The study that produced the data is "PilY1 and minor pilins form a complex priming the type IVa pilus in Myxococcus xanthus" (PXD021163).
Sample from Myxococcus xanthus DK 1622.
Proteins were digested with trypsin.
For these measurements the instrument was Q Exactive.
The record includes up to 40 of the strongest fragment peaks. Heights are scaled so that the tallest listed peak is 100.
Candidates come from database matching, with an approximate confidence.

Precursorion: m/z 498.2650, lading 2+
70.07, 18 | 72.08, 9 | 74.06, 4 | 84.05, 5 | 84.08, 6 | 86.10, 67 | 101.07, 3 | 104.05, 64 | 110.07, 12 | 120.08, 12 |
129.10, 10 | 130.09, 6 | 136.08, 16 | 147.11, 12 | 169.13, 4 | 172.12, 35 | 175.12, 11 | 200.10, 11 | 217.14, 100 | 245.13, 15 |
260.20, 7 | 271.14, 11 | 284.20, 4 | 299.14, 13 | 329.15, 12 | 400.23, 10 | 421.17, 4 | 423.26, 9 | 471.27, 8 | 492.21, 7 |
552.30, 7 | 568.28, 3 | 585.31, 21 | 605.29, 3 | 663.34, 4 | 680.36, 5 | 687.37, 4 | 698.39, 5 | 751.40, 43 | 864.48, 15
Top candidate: MLAQEYLK
Chance of being right: 99%
Lower-ranked matches: none close
PTMs: none; Error: -0.3 ppm; Cleavages seen: 7 of 7; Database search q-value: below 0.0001; Protein match: Tetratricopeptide repeat protein (MXAN_5319, Q1D1K3); Neutral mass: 994.515 Da
Assignments:
217.14,a2
86.10,imm(L/I)
104.05,imm(M)
751.40,y6
136.08,imm(Y)
245.13,b2
864.48,y7
147.11,y1
329.15,AQE internal
200.10,AQ internal
129.10,y1-H2O
423.26,y3
260.20,y2
552.30,y4
492.21,AQEY internal
84.08,imm(K-NH3)
130.09,y1-NH3
680.36,y5
84.05,imm(E-H2O)
663.34,y5-NH3
421.17,QEY internal
101.07,imm(Q)